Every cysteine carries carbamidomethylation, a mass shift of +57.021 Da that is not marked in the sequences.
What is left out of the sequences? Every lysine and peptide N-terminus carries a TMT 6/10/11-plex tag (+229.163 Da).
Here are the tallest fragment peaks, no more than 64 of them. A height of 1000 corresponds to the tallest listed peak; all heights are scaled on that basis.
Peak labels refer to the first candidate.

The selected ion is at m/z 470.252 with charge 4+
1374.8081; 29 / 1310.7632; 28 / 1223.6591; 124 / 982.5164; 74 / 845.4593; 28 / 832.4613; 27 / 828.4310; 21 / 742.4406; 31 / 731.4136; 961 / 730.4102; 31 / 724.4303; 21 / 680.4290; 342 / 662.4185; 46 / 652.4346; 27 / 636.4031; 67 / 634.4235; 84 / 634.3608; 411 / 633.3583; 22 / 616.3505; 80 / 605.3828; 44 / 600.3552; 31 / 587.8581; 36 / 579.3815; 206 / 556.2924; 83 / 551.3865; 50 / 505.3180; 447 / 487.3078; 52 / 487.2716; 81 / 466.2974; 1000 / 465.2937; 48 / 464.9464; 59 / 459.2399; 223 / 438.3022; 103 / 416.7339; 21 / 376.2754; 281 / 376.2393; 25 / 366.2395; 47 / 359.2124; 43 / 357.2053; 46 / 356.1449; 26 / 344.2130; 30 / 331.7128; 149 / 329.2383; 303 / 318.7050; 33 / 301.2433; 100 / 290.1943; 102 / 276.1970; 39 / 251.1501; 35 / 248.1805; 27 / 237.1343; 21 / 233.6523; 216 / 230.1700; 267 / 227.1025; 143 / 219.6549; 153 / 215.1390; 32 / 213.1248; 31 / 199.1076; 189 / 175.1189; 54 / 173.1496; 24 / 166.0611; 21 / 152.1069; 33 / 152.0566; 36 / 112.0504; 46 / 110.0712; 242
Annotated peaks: y_1 (376.28), y_3 (605.38), y_4 (742.44), b_1 (359.21), b_2 (487.27), b_3 (600.36), y_2-NH3 (487.31), y_4-H2O (724.43), imm. H (110.07), tag ion (230.17)
Peptide matches:
  EQIM[Oxidation]M[Oxidation]LEHTQK (confidence 90%)
PTMs: oxidation on M4 and oxidation on M5 | Formula: C74[13C]8H138N18[15N]2O25S2 | Theoretical neutral mass: 1876.9793 Da | Bonds covered: 6 of 10 | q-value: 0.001 | Stretches of unproven order: M4-E7, T9-Q10

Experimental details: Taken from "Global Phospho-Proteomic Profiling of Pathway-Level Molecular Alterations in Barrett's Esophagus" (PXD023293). The sample under study is from Homo sapiens. The sample: material: esophageal biopsy; multiplexed: Barrett's esophagus, paired adjacent normal and non-Barrett's control biopsies. The peptides come from proteins digested with trypsin. MS/MS acquired on Q Exactive HF-X. Peaks come from MaxQuant's processed lists, in which most multiply charged fragments are given as 1+.